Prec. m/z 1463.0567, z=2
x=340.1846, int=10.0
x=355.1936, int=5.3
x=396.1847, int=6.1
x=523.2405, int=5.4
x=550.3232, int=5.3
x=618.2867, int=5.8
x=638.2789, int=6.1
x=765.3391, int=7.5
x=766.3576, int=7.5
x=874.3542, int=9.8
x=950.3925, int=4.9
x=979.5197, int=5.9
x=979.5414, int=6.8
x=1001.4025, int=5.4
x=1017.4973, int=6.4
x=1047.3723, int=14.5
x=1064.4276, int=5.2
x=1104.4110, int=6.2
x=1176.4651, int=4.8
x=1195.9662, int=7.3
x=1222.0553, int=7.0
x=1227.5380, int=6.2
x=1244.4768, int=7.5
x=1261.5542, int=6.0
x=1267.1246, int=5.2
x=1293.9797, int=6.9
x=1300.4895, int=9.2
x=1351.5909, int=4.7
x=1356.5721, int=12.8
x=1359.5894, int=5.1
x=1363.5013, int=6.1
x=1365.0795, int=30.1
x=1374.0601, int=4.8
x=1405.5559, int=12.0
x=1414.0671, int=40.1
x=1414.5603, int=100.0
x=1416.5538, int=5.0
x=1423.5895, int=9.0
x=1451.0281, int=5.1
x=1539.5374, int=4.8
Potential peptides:
1. LPEPLSWRS(ph)DEEDEDS(ph)DFGEEQR - 0.60
2. LPEPLS(ph)WRSDEEDEDS(ph)DFGEEQR - 0.30
Peak annotations, taking the likeliest candidate: 340.1846: b3+; 550.3232: b5+; 618.2867: y5+; 765.3391: y6+; 979.5414: b8+; 1047.3723: y8+; 1064.4276: y9-H3PO4+; 1195.9662: y19-H3PO4++; 1244.4768: y20-H3PO4++; 1261.5542: b10+; 1414.0671: prec-H3PO4++; 1414.5603: prec-H3PO4++ 13C

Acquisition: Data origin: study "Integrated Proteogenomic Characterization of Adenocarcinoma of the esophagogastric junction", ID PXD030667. The origin of the sample is Homo sapiens. Digestion protease: trypsin. The instrument used was autoflex.